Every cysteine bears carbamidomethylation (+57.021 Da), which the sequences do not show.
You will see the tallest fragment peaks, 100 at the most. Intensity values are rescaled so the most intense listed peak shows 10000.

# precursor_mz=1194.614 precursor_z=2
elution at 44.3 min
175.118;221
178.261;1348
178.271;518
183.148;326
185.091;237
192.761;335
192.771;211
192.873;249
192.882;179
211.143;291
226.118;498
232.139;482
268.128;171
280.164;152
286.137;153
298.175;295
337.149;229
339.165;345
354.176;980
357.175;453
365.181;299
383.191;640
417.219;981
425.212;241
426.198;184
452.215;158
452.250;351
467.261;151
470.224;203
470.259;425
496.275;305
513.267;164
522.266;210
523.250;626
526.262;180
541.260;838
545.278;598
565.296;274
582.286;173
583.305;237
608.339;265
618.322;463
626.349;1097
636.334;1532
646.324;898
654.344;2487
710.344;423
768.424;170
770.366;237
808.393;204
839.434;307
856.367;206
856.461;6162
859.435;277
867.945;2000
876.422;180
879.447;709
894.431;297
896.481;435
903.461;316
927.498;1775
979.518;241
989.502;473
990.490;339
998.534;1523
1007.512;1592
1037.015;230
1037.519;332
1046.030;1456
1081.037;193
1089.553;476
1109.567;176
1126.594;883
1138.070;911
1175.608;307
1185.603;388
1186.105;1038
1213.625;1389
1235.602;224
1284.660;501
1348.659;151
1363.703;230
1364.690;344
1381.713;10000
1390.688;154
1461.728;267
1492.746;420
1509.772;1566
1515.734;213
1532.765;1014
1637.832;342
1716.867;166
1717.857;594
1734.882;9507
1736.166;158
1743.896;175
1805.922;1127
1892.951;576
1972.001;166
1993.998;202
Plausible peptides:
1. LPSPTSAPQQPASQAAPLTQGQGR | confident, 99%
Modified residues: none
Calculated mass: 2387.2193 Da
Bond coverage: 21 of 23
From protein: Synapsin-1 (SYN1, A0A096NAC9)
Protein positions: 508-531
Precursor neutral mass: 2387.213 Da
Residues whose order the peaks leave open: P17-L18, G21-Q22
Fragment matches: {"1381.713": "y14", "1734.882": "y17", "856.461": "y8", "654.344": "b7", "867.945": "y17 2+", "927.498": "y9", "1007.512": "b10", "1509.772": "y15", "636.334": "b7-H2O", "998.534": "y10", "1046.030": "y21 2+", "1213.625": "y12", "1805.922": "y18", "626.349": "a7", "1186.105": "parent-NH3 2+", "1532.765": "b16", "417.219": "y4", "354.176": "int(PQQ)", "1138.070": "y23 2+", "646.324": "y6", "1126.594": "y11", "541.260": "int(PSPTSA)", "879.447": "b9", "383.191": "int(PSPT)", "545.278": "y5", "1717.857": "y17-NH3", "1892.951": "y19", "1284.660": "y13", "226.118": "int(PQ)", "232.139": "y2", "1089.553": "y22 2+", "989.502": "b10-H2O", "357.175": "int(PTSA)", "1492.746": "y15-NH3", "1185.603": "parent-H2O 2+", "1364.690": "y14-NH3", "1637.832": "y16", "990.490": "b10-NH3", "1037.519": "y21-NH3 2+", "183.148": "a2", "903.461": "y18 2+", "1175.608": "b12", "839.434": "y8-NH3", "496.275": "b5", "298.175": "b3", "211.143": "b2", "859.435": "y17-NH3 2+", "565.296": "b6-H2O", "1461.728": "b15", "979.518": "a10", "425.212": "int(APQQ)", "583.305": "b6", "185.091": "int(PS)", "1037.015": "y21-H2O 2+", "1363.703": "y14-H2O", "175.118": "y1", "1515.734": "b16-NH3", "522.266": "int(PQQPA)", "470.224": "int(PSPTS)", "1993.998": "y20", "1081.037": "y22-NH3 2+", "526.262": "int(PASQAA)", "1109.567": "y11-NH3", "582.286": "int(PTSAPQ)", "268.128": "int(SPT-H2O)", "1716.867": "y17-H2O", "1972.001": "b20", "1390.688": "b14", "286.137": "int(SPT)", "280.164": "b3-H2O"}

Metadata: Sample details: organism: Papio (baboon). Digestion enzyme: trypsin. Acquisition: HCD on Orbitrap Fusion Lumos.